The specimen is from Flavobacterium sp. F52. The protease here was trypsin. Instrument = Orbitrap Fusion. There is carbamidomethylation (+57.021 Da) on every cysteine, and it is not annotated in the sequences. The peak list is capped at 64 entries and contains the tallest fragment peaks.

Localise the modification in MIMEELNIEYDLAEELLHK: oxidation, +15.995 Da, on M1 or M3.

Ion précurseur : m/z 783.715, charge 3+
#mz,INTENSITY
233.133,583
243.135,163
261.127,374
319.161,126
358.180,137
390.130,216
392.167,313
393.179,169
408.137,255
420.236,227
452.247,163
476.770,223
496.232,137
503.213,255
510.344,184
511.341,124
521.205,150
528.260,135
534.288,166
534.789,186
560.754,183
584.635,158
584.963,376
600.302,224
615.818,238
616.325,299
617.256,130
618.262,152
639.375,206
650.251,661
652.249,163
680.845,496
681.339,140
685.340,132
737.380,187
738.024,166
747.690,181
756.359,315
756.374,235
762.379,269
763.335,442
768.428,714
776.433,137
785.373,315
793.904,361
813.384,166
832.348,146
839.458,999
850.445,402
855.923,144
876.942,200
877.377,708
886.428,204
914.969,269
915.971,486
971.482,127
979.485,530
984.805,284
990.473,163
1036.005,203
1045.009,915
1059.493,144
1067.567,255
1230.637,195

The site of modification is M1; the peptide is M(+15.99)IMEELNIEYDLAEELLHK. Looking at b2 at 261.127 and y17(2+) at 1045.009, the match is with M1, not with M3.

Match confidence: 99%
Identified fragments: 839.458 [y7], 1045.009 [y17(2+)], 768.428 [y6], 877.377 [b7], 650.251 [b5], 233.133 [a2], 979.485 [y16(2+)], 763.335 [b6], 850.445 [y14(2+)], 261.127 [b2], 793.904 [y13(2+)], 392.167 [b3], 616.325 [y10(2+) isotope], 762.379 [prec-CH4SO(3+)], 914.969 [y15(2+)], 408.137 [int. EYD], 503.213 [int. IMEE], 1067.567 [y9], 615.818 [y10(2+)], 420.236 [y7(2+)], 476.770 [y8(2+)], 390.130 [int. MEE], 639.375 [y5], 1036.005 [y17-H2O(2+)], 1230.637 [y10], 534.789 [y9(2+) isotope], 510.344 [y4], 534.288 [y9(2+)], 813.384 [b7-CH4SO], 243.135 [int. EL], 990.473 [b8], 521.205 [b4]